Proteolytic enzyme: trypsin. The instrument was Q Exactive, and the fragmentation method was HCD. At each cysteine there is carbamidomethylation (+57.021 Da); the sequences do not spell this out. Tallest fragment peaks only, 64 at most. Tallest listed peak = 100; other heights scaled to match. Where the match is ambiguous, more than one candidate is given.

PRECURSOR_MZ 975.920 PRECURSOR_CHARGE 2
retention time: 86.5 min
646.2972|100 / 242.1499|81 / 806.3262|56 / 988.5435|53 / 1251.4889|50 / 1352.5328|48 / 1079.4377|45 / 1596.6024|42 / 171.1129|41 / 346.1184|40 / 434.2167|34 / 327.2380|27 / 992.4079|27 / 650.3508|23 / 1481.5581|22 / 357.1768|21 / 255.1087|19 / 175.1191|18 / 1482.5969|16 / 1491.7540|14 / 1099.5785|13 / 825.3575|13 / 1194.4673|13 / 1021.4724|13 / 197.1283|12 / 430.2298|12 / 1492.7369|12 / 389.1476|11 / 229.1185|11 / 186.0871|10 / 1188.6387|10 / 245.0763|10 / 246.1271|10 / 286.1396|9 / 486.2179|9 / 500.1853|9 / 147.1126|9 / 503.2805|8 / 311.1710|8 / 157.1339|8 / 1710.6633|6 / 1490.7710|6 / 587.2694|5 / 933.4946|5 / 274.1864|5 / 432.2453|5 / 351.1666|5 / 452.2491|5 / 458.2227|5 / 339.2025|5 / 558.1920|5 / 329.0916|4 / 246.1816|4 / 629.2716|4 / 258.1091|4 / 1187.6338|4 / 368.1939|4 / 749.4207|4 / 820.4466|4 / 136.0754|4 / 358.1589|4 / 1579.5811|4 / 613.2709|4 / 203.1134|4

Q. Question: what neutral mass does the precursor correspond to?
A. It comes to 1949.825 Da, via (m/z − 1.00728) × 2.

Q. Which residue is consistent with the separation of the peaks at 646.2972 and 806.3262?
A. Observed 160.0290, residue mass 160.0306, matched to cysteine (C) with carbamidomethylation.

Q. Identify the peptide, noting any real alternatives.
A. IGAIDETGDSWCPDCVR (prob. 99%)

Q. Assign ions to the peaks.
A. 175.1191 [y1] | 274.1864 [y2] | 434.2167 [y3] | 646.2972 [y5] | 806.3262 [y6] | 992.4079 [y7] | 1079.4377 [y8] | 1194.4673 [y9] | 1251.4889 [y10] | 1352.5328 [y11] | 1596.6024 [y13] | 171.1129 [b2] | 242.1499 [b3] | 629.2716 [y5-NH3] | 1579.5811 [y13-NH3] | 452.2491 [b5-H2O] | 229.1185 [int ID] | 245.0763 [int DE] | 357.1768 [int GAID] | 358.1589 [int IDE] | 389.1476 [int DSW]

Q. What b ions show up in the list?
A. b2 and b3.

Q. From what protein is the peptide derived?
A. Thioredoxin domain-containing protein 17 (NEMVEDRAFT_v1g165587, A7S2D0), residues 33 to 49.

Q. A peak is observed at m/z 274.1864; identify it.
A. m/z 274.1864 is assigned as y2, that is, the last 2 residues (VR), charge 1+.

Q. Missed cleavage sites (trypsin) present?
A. Missed sites: 0.